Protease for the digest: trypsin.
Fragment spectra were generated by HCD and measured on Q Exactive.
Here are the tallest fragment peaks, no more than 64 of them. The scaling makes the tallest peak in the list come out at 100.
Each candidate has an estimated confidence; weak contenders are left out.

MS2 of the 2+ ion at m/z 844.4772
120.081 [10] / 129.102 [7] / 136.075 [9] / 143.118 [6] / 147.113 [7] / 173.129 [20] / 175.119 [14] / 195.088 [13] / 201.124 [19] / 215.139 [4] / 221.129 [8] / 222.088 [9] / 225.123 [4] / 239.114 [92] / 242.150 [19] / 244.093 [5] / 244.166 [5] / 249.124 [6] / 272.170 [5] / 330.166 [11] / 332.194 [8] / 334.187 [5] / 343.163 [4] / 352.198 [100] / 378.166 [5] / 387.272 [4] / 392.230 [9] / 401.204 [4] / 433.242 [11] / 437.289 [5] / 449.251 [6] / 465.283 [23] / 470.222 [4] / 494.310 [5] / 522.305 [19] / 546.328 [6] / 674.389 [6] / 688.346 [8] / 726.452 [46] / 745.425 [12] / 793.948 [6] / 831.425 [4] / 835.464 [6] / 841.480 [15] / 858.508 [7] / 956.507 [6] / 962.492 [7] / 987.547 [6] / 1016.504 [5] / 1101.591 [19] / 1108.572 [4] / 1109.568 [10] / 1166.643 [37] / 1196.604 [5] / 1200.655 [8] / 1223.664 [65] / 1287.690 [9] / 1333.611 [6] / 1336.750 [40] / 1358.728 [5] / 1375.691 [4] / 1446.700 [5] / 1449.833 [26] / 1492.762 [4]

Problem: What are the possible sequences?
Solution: THLLGPLDDPIEVLR (prob. 0.99)

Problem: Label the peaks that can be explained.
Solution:
352.198	b3
239.114	b2
1223.664	y11
726.452	y6
1336.750	y12
1166.643	y10
1449.833	y13
465.283	b4
522.305	b5
841.480	y7
175.119	y1
962.492	b9
956.507	y8
793.948	y14²⁺
835.464	parent-H2O²⁺
437.289	a4
494.310	a5
334.187	b3-H2O
387.272	y3

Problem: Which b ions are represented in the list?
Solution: b2, b3, b4, b5 and b9.

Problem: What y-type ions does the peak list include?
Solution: y1, y3, y6, y7, y8, y10, y11, y12, y13 and y14.

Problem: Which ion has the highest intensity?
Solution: m/z 352.198 = b3; the first 3 residues (THL), charge 1+.